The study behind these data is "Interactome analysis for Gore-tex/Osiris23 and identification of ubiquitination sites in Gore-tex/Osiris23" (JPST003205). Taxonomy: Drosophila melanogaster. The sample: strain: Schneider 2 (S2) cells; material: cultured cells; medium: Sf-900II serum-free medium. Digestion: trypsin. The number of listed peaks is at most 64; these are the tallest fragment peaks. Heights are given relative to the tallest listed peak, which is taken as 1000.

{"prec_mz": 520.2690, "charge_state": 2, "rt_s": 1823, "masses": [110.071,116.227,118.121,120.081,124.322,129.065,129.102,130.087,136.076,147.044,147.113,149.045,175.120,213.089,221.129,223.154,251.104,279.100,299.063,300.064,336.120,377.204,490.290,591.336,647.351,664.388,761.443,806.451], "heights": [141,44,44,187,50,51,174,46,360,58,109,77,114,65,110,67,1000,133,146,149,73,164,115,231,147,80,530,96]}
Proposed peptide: DYGLTLTEK
How sure: very high
PTMs: none; Chemical formula: C46H74N10O17; Monoisotopic mass: 1038.5233 Da; Precursor mass error: +0.1 ppm; Cleavages seen: 6 of 8; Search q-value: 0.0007; Protein: Voltage-dependent anion-selective channel (porin, Q94920); Position in protein: 65-73; Organism: Drosophila melanogaster; Order not shown by the fragments: D1-Y2, T7-E8
Matched peaks:
147.11 → y1 +K
377.20 → y3 +TE
490.29 → y4 +L
591.34 → y5 +T
761.44 → y7 +GL
279.10 → b2 +DY
336.12 → b3 +G
129.10 → y1-H2O
130.09 → y1-NH3
251.10 → a2
136.08 → immonium Y